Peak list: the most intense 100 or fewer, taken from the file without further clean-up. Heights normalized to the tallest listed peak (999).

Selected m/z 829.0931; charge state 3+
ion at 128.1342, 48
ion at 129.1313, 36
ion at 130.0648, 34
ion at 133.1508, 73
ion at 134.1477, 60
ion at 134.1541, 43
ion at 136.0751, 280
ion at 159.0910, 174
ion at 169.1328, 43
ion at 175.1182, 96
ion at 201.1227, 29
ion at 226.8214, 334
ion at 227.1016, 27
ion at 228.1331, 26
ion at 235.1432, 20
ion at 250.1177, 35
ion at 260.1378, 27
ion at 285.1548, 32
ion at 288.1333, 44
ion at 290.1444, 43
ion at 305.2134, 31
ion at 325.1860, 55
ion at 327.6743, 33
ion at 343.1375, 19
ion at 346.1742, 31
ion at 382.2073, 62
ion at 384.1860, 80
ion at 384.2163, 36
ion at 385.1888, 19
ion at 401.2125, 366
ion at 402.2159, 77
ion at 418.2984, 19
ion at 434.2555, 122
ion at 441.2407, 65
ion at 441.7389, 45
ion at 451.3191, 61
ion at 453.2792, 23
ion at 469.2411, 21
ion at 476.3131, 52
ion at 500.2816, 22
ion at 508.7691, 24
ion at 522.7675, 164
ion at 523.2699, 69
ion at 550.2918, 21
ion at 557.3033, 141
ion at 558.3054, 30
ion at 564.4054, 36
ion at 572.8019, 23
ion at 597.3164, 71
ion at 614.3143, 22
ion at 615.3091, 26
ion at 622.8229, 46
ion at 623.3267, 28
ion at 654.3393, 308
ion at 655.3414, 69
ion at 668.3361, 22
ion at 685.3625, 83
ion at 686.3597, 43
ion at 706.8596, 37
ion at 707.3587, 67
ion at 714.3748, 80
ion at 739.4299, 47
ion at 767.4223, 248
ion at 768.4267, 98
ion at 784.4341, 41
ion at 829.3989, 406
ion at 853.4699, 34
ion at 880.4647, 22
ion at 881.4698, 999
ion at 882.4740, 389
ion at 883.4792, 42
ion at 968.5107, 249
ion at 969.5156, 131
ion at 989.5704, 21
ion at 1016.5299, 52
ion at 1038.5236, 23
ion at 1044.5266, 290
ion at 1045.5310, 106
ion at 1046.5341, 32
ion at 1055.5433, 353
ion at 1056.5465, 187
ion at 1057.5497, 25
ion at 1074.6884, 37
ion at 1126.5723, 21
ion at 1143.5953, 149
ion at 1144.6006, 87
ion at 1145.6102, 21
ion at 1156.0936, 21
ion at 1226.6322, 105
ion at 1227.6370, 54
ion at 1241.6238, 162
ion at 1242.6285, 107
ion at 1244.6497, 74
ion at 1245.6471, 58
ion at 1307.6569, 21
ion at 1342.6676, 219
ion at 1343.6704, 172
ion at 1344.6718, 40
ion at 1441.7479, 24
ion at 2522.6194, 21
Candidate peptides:
1) (tmtpro)-EYGLNYVTWSSPVQGVPER	0.99
Modifications: a TMTpro tag on the N-terminus
Bond coverage: 17 of 18
Protein: GMP synthase [glutamine-hydrolyzing] (guaA, Q6MLD2)
Taxon: Bdellovibrio bacteriovorus
Neutral mass: 2484.257 Da
Stretches of unproven order: P17-E18
Marked peaks: 175.1182 is y1, 401.2125 is y3, 500.2816 is y4, 557.3033 is y5, 685.3625 is y6, 784.4341 is y7, 441.2407 is y8++, 968.5107 is y9, 1055.5433 is y10, 1241.6238 is y11, 1342.6676 is y12, 1441.7479 is y13, 434.2555 is b1, 597.3164 is b2, 654.3393 is b3, 767.4223 is b4, 881.4698 is b5, 1044.5266 is b6, 1143.5953 is b7, 1244.6497 is b8, 384.1860 is y3-NH3, 668.3361 is y6-NH3, 1038.5236 is y10-NH3, 1126.5723 is b7-NH3, 1226.6322 is b8-H2O, 739.4299 is a4, 853.4699 is a5, 1016.5299 is a6, 201.1227 is int(VT), 227.1016 is int(PE), 228.1331 is int(LN), 260.1378 is int(TW-CO), 285.1548 is int(GLN), 288.1333 is int(TW), 325.1860 is int(PVQ), 382.2073 is int(PVQG), 136.0751 is imm Y, 159.0910 is imm W, 305.2134 is cleaved tag, 128.1342 is reporter ion, 129.1313 is reporter ion, 133.1508 is reporter ion, 134.1477 is reporter ion, 134.1541 is reporter ion, 385.1888 is y3-NH3 isotope, 402.2159 is y3 isotope, 441.7389 is y8++ isotope, 558.3054 is y5 isotope, 655.3414 is b3 isotope, 686.3597 is y6 isotope, 768.4267 is b4 isotope, 882.4740 is b5 isotope, 883.4792 is b5 2nd isotope, 969.5156 is y9 isotope, 1045.5310 is b6 isotope, 1046.5341 is b6 2nd isotope, 1056.5465 is y10 isotope, 1057.5497 is y10 2nd isotope, 1144.6006 is b7 isotope, 1145.6102 is b7 2nd isotope, 1227.6370 is b8-H2O isotope, 1242.6285 is y11 isotope, 1245.6471 is b8 isotope, 1343.6704 is y12 isotope, 1344.6718 is y12 2nd isotope

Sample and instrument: The material is from Bdellovibrio bacteriovorus HD100. Experimental condition: strain: HD100 and K-12 MG1655; material: cell pellet; genotype: wild type; medium: Ca/HEPES buffer. The proteins were cleaved with trypsin. These spectra were measured on Orbitrap Fusion Lumos.